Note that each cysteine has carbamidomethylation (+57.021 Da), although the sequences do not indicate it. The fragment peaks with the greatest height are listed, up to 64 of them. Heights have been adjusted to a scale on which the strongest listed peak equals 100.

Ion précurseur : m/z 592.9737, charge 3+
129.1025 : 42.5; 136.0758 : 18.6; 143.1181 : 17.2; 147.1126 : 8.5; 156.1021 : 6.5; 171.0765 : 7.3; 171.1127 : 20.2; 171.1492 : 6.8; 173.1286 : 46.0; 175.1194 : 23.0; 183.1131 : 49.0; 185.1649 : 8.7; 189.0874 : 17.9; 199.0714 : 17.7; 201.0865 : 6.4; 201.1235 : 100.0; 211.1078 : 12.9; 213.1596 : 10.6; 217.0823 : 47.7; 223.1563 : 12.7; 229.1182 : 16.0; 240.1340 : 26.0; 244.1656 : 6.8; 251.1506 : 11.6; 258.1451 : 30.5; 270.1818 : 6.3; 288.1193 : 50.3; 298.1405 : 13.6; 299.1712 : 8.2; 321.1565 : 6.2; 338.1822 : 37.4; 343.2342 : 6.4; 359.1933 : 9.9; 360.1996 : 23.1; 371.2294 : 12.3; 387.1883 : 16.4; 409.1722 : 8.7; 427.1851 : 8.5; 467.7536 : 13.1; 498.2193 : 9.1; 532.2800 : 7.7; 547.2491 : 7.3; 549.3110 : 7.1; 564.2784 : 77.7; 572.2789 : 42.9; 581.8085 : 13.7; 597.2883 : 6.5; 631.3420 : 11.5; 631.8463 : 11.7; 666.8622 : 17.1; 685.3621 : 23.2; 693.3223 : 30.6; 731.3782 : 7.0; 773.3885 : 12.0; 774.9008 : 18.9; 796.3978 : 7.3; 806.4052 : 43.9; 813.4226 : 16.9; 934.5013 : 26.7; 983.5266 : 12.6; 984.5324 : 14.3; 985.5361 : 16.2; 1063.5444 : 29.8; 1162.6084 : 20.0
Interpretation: EVSEAVVEKLEPEYR [0.99]
Modifications: none | Elemental formula: C78H125N19O28 | Calculated monoisotopic mass: 1775.8941 Da | Mass error: +2.9 ppm | Intensity explained: 67% | Source protein: Basement membrane-specific heparan sulfate proteoglycan core protein (Hspg2, Q05793) | Residues: 110-124 | Observed mass: 1775.899 Da | Residues whose order the peaks leave open: E1-V2, P12-E13
Peak identities: 136.0758 = imm(Y), 143.1181 = int AV-28, 171.1127 = int AV, 175.1194 = y1, 189.0874 = int SE-28, 199.0714 = int SE-18, 201.0865 = int EA, 201.1235 = a2, 211.1078 = b2-18, 217.0823 = int SE, 229.1182 = b2, 240.1340 = int EK-18, 258.1451 = int EK, 270.1818 = int AVV, 288.1193 = int SEA, 298.1405 = b3-18, 321.1565 = y2-17, 338.1822 = y2, 371.2294 = int EKL, 387.1883 = int VSEA, 427.1851 = b4-18, 467.7536 = y7^2+, 498.2193 = b5-18, 532.2800 = y8^2+, 547.2491 = y4-17, 564.2784 = y4, 581.8085 = y9^2+, 597.2883 = b6-18, 631.3420 = y10^2+, 631.8463 = y10^2+ isotope, 666.8622 = y11^2+, 693.3223 = y5, 731.3782 = y12^2+, 774.9008 = y13^2+, 806.4052 = y6, 934.5013 = y7, 1063.5444 = y8, 1162.6084 = y9

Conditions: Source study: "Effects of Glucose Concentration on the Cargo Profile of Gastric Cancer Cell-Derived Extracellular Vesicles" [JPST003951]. The biological material was derived from Mus musculus. Experimental condition: strain: GAN-KP gastric cancer cells; material: extracellular vesicles from conditioned medium. Digested with trypsin. Data were collected on Q Exactive.